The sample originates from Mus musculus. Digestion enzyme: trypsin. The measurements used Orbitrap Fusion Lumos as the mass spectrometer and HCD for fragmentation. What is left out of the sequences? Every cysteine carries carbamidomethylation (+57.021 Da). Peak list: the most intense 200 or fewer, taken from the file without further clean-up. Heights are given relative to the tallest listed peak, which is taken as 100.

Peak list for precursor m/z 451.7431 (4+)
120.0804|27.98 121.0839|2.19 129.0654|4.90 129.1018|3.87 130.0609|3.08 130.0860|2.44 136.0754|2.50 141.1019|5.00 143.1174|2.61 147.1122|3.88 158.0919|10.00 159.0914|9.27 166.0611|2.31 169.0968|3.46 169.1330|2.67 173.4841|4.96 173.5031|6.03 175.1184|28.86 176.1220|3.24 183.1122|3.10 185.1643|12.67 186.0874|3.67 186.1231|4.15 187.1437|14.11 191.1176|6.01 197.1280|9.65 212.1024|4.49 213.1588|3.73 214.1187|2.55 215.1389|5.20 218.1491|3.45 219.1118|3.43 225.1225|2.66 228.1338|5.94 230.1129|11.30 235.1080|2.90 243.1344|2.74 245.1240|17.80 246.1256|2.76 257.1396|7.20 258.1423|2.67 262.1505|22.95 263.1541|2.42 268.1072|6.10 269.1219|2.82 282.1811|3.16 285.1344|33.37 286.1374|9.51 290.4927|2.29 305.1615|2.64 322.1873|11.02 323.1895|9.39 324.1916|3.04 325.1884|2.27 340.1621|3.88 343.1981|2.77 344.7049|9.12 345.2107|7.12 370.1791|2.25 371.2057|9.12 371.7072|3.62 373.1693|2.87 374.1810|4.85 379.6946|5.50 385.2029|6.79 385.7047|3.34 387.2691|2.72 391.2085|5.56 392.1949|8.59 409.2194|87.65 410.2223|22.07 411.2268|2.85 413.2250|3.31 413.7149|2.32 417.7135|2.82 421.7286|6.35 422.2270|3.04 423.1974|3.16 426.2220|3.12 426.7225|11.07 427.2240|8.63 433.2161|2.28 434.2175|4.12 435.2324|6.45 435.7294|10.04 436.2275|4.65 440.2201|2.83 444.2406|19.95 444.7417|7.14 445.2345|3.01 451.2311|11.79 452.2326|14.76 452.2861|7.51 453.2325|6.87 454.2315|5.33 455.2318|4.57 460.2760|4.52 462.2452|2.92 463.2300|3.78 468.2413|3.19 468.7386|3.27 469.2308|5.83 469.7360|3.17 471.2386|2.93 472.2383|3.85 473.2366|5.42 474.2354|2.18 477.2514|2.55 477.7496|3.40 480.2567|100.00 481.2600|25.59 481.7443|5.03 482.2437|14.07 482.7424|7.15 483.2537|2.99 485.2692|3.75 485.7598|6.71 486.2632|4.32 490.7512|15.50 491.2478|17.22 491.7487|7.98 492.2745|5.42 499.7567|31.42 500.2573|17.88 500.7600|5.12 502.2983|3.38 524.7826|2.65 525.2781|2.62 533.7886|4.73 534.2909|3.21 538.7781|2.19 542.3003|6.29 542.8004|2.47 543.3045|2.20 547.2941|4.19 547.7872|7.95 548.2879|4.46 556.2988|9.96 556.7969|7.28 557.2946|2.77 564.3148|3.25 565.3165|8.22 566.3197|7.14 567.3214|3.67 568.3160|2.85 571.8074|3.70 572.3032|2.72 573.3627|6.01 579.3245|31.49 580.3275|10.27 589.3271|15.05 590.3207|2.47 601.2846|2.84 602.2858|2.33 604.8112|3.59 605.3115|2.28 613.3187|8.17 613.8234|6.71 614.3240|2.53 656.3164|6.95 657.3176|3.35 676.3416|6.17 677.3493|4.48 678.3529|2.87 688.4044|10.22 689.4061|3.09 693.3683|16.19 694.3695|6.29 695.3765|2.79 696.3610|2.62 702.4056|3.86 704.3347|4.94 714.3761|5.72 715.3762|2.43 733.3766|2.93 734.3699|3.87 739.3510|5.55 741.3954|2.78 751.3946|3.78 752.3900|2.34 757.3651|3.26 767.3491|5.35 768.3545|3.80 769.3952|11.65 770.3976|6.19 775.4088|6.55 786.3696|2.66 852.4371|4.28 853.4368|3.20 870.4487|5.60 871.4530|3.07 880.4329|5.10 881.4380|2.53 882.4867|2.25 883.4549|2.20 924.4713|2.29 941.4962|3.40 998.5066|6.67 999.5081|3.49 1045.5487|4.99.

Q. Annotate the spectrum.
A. 175.12: y1 | 262.15: y2 | 409.22: y3 | 480.26: y4 | 579.32: y5 | 693.37: y6 | 696.36: y13++ | 285.13: b2 | 413.23: b3 | 656.32: b6 | 769.40: b7 | 385.20: b7++ | 257.14: b7+++ | 870.45: b8 | 435.73: b8++ | 998.51: b9 | 499.76: b9++ | 556.30: b10++ | 371.21: b10+++ | 613.32: b11++ | 158.09: y1-NH3 | 245.12: y2-NH3 | 391.21: y3-H2O | 392.19: y3-NH3 | 462.25: y4-H2O | 463.23: y4-NH3 | 676.34: y6-NH3 | 751.39: b7-H2O | 852.44: b8-H2O | 426.72: b8-H2O++ | 490.75: b9-H2O++ | 491.25: b9-NH3++ | 547.29: b10-H2O++ | 547.79: b10-NH3++ | 604.81: b11-NH3++ | 129.07: int. GA | 186.12: int. NV-CO | 187.14: int. LT-CO | 191.12: int. AF-CO | 197.13: int. LT-H2O | 212.10: int. TQ-H2O | 214.12: int. NV | 215.14: int. LT | 219.11: int. AF | 228.13: int. LN | 230.11: int. TQ | 235.11: int. FS | 325.19: int. LTQ-H2O | 343.20: int. LTQ | 120.08: immonium F | 121.08: immonium F iso1 | 176.12: y1 iso1 | 246.13: y2-NH3 iso1 | 263.15: y2 iso1 | 286.14: b2 iso1 | 385.70: b7++ iso1 | 410.22: y3 iso1 | 411.23: y3 iso2 | 427.22: b8-H2O++ iso1 | 436.23: b8++ iso1 | 481.26: y4 iso1 | 491.75: b9-NH3++ iso1 | 500.26: b9++ iso1 | 500.76: b9++ iso2 | 548.29: b10-NH3++ iso1 | 556.80: b10++ iso1 | 557.29: b10++ iso2 | 580.33: y5 iso1 | 605.31: b11-NH3++ iso1 | 613.82: b11++ iso1 | 614.32: b11++ iso2 | 657.32: b6 iso1 | 677.35: y6-NH3 iso1 | 678.35: y6-NH3 iso2 | 694.37: y6 iso1 | 695.38: y6 iso2 | 770.40: b7 iso1 | 853.44: b8-H2O iso1 | 871.45: b8 iso1 | 999.51: b9 iso1

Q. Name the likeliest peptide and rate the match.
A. FHKDGALTQLNVAFSR
Reliability: near certain

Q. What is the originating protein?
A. NADPH--cytochrome P450 reductase (Por, P37040), residues 582 to 597.